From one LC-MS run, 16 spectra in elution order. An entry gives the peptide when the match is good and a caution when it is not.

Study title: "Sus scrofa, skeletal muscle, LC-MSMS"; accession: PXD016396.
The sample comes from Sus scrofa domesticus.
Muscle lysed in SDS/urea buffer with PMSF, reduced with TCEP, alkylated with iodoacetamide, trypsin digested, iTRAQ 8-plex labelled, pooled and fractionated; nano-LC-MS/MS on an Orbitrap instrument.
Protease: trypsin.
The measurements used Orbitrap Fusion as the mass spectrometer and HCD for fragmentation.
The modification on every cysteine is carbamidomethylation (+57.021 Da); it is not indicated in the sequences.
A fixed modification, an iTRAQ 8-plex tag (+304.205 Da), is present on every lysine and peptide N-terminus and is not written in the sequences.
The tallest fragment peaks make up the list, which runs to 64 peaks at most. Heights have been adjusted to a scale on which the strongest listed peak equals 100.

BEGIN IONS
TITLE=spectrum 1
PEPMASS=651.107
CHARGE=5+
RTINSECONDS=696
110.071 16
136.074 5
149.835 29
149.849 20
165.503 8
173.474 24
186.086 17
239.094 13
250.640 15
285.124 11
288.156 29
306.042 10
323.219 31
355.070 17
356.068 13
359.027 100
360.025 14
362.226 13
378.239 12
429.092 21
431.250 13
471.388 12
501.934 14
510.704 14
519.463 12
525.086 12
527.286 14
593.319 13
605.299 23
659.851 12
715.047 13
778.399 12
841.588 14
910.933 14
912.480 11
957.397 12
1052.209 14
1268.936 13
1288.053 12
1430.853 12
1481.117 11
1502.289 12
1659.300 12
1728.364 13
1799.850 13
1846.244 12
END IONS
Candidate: unassigned
Neutral mass: 3250.499 Da

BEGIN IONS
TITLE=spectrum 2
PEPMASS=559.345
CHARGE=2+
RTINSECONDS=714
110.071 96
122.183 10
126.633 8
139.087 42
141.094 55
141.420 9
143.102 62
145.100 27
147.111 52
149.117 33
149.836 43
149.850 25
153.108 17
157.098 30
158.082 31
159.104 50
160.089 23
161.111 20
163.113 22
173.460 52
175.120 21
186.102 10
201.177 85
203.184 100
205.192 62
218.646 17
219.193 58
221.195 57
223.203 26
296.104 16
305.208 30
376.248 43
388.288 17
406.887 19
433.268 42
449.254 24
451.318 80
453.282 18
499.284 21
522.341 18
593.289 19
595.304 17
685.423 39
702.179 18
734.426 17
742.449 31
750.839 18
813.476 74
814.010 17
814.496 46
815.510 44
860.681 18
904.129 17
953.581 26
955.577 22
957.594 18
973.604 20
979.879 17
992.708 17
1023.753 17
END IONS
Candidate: unidentified
Neutral mass: 1116.675 Da

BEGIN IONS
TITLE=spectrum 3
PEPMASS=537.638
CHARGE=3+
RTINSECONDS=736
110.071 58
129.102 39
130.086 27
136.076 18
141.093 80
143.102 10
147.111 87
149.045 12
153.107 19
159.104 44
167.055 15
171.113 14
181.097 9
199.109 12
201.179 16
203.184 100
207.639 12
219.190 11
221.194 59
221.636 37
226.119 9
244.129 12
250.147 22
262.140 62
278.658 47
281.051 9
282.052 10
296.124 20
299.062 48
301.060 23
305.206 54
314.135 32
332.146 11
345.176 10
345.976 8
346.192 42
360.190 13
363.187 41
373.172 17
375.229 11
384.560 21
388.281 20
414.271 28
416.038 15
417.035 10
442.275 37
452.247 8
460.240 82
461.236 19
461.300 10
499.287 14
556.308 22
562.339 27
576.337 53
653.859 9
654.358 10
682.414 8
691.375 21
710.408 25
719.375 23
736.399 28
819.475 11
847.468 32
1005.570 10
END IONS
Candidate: not identified
Neutral mass: 1609.892 Da

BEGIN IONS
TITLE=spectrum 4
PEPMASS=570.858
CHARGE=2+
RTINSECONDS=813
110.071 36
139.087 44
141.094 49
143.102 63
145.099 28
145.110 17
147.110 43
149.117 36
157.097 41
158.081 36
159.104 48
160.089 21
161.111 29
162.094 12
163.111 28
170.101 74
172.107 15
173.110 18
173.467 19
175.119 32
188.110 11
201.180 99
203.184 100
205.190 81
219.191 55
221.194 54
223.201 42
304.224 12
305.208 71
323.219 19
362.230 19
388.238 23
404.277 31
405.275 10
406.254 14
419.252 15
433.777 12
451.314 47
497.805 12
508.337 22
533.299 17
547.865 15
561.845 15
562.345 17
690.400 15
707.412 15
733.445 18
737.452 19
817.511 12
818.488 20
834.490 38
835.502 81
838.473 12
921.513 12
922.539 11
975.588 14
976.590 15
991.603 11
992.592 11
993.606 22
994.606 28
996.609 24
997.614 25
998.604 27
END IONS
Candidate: no peptide assigned
Neutral mass: 1139.701 Da

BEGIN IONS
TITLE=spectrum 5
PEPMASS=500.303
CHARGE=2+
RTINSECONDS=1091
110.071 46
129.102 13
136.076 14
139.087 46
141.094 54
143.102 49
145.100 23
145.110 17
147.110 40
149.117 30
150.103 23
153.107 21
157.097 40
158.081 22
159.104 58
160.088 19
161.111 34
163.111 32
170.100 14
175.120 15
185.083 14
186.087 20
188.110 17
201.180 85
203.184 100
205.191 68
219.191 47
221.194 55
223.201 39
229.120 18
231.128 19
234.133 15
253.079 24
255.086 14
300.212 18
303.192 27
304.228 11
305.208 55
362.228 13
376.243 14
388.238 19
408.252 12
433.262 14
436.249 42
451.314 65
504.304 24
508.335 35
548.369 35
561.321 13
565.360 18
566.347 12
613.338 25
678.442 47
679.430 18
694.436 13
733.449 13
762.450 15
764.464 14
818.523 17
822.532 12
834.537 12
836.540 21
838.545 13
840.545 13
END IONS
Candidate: none found
Neutral mass: 998.591 Da

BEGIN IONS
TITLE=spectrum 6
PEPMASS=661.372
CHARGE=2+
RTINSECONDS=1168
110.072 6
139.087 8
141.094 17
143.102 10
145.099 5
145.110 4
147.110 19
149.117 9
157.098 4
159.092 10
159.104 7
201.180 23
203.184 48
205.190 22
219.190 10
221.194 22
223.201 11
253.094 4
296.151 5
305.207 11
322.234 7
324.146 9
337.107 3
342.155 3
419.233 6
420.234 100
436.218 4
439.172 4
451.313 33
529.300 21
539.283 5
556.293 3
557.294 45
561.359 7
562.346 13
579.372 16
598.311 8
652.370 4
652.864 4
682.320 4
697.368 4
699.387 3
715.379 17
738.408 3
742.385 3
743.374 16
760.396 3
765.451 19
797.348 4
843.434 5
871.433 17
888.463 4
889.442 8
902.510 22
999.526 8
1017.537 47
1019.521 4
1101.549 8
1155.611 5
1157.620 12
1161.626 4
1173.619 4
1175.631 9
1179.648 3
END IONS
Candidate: unidentified
Neutral mass: 1320.729 Da

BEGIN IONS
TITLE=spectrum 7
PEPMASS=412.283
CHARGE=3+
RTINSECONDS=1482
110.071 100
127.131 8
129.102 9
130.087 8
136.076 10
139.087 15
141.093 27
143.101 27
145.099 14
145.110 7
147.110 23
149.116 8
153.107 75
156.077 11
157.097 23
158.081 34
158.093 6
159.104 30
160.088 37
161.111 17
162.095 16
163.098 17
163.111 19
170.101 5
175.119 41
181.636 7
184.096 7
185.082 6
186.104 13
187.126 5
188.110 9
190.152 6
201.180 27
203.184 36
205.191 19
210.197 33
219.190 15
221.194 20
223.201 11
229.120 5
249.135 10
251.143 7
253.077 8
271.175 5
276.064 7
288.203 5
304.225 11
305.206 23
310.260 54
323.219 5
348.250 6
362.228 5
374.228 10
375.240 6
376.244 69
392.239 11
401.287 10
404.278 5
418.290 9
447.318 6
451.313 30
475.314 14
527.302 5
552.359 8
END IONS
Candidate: no reliable match
Neutral mass: 1233.827 Da

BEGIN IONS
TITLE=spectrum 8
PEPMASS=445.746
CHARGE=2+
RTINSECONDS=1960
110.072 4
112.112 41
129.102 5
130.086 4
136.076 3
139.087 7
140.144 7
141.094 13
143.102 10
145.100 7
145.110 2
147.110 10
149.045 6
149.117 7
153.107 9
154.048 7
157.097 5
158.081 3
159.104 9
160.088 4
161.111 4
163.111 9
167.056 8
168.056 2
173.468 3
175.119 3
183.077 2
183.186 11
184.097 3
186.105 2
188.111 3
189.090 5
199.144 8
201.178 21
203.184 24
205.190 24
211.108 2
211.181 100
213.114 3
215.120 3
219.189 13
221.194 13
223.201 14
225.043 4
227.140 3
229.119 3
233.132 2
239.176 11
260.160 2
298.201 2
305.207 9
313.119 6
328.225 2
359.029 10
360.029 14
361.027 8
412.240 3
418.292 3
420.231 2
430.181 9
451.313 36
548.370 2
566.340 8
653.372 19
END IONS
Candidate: not identified
Neutral mass: 889.477 Da

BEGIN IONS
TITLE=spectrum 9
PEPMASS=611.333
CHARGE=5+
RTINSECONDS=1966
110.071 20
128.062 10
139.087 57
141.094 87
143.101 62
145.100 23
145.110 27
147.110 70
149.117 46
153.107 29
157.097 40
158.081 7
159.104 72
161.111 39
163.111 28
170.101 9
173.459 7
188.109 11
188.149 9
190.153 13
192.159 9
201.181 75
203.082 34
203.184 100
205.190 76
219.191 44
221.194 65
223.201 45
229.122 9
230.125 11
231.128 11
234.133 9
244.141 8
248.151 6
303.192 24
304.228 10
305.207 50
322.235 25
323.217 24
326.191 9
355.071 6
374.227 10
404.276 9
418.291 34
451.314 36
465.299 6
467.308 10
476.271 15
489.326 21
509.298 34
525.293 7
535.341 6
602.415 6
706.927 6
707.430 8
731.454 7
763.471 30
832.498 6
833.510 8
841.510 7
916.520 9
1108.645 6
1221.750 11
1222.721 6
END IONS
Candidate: not identified
Neutral mass: 3051.629 Da

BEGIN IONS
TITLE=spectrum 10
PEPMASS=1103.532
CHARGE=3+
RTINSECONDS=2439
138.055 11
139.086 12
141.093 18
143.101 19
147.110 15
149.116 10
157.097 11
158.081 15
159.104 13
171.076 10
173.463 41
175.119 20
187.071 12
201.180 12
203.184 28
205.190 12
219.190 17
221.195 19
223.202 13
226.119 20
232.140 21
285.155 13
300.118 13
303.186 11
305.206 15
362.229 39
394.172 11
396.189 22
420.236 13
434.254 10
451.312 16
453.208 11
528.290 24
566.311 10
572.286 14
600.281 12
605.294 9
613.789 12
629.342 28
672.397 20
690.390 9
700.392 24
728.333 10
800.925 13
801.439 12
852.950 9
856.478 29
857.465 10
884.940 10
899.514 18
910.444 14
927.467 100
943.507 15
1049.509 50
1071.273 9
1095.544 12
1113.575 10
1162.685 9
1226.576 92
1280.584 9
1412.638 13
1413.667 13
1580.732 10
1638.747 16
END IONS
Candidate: none found
Neutral mass: 3307.574 Da

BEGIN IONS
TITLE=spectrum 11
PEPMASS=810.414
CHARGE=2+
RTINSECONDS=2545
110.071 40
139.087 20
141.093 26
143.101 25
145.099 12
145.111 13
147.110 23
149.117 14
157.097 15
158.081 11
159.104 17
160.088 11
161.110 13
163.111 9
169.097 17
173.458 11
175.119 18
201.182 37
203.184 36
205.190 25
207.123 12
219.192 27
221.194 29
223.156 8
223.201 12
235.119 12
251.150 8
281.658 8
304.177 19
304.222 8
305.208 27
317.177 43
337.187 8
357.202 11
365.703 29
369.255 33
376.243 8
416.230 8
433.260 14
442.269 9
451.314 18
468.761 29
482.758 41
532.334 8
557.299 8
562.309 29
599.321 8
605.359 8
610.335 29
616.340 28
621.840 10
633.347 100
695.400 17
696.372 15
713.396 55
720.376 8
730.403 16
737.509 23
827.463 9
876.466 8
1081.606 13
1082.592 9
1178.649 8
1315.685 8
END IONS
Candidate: unknown
Neutral mass: 1618.813 Da

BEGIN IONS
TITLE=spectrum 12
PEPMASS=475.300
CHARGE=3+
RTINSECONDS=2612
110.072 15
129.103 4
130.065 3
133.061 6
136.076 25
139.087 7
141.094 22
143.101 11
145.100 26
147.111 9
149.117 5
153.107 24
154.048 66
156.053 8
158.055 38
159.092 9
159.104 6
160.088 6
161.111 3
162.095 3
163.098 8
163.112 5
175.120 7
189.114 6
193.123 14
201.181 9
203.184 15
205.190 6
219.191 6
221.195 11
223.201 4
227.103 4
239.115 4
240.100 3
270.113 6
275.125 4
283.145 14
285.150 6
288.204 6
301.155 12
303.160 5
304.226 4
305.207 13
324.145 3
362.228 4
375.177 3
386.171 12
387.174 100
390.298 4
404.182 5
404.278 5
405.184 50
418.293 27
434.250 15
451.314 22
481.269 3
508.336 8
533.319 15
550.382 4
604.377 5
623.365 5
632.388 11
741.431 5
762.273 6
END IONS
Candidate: EVVLEVK (uncertain, 60%)
Neutral mass: 1422.878 Da
Assigned peaks: 305.207 intact tag, 434.250 b1+, 451.314 y1+, 533.319 b2+, 550.382 y2+, 632.388 b3+

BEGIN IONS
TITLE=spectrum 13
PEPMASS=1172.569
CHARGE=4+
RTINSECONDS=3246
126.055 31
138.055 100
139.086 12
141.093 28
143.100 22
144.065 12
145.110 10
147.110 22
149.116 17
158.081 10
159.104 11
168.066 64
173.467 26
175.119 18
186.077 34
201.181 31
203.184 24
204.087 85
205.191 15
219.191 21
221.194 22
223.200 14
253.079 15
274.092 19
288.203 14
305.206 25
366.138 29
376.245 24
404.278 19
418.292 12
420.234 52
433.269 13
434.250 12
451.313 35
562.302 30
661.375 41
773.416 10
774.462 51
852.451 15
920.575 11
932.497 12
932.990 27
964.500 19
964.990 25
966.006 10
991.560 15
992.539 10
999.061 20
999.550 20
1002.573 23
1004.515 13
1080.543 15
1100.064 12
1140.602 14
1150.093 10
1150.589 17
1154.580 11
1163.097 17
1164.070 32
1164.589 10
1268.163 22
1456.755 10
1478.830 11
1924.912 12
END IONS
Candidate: no reliable match
Neutral mass: 4686.247 Da

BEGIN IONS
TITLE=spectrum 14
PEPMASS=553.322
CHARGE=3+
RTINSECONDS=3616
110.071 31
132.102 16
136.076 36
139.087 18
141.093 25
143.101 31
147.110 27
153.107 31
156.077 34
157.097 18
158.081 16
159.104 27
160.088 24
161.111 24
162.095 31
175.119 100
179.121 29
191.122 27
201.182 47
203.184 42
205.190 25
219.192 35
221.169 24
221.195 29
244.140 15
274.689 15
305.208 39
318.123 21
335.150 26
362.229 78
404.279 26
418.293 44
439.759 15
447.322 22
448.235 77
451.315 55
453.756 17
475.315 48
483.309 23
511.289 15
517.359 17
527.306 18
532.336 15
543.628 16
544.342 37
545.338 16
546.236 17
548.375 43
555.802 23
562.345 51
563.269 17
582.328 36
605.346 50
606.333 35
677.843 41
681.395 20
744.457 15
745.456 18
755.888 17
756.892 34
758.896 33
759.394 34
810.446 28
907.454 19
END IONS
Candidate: unassigned
Neutral mass: 1656.944 Da

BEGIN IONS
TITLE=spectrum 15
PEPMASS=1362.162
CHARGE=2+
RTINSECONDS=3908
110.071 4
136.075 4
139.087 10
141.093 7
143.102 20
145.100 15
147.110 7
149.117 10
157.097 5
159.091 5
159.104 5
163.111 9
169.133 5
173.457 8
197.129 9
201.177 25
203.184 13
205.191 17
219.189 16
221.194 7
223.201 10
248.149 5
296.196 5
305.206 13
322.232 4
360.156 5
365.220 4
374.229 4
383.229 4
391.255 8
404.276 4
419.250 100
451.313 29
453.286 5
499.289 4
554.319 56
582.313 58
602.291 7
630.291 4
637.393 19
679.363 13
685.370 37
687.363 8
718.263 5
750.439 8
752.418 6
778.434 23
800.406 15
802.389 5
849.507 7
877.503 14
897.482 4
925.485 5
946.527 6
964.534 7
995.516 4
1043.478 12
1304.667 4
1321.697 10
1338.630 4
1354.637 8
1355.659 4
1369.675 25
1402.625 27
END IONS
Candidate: unknown
Neutral mass: 2722.309 Da

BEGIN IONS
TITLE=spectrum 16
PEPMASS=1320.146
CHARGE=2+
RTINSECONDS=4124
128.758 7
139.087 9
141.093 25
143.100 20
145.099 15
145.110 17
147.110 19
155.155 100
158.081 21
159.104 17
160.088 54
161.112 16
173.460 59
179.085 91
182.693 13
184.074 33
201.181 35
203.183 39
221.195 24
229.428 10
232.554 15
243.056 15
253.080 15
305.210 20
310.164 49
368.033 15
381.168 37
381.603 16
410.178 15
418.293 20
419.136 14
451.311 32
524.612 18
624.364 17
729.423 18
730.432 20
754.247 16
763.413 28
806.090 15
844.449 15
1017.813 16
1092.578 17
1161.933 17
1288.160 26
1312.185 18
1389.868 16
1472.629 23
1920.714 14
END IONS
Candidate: no confident match
Neutral mass: 2638.277 Da